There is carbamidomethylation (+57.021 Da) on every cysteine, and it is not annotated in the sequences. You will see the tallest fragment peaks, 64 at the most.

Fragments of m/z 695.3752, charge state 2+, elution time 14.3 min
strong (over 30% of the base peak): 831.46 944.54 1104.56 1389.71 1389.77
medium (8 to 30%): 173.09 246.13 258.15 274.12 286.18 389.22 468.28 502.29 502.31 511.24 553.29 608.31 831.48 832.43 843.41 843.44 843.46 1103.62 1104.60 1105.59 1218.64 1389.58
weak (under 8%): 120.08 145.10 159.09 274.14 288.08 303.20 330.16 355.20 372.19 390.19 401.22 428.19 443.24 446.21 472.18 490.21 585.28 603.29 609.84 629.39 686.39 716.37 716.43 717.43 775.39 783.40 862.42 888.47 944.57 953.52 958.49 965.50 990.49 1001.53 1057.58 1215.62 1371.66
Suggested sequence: TAICIDTIINQK [0.99]
Mods: only the fixed ones | Mass error: +1.8 ppm | Matched intensity: 29% | Backbone bonds with an ion: 7 of 11 | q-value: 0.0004
Ions assigned: a2 = 145.10, b2 = 173.09, y2-NH3 = 258.15, b3 = 286.18, y3-NH3 = 372.19, y3 = 389.22, b4-H2O = 428.19, b4 = 446.21, y4 = 502.29, y6 = 716.43, y7 = 831.46, y8 = 944.54, b9 = 1001.53, y9 = 1104.56

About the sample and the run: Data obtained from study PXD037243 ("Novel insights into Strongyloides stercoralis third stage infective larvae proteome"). Taxonomy: Strongyloides stercoralis. Recorded for this sample: material: infective third-stage larvae (iL3); time: 3 days agar plate culture; extract: RapiGest SF in TEAB lysate, tryptic digest. The sample was digested using trypsin. Instrument used: TripleTOF 5600.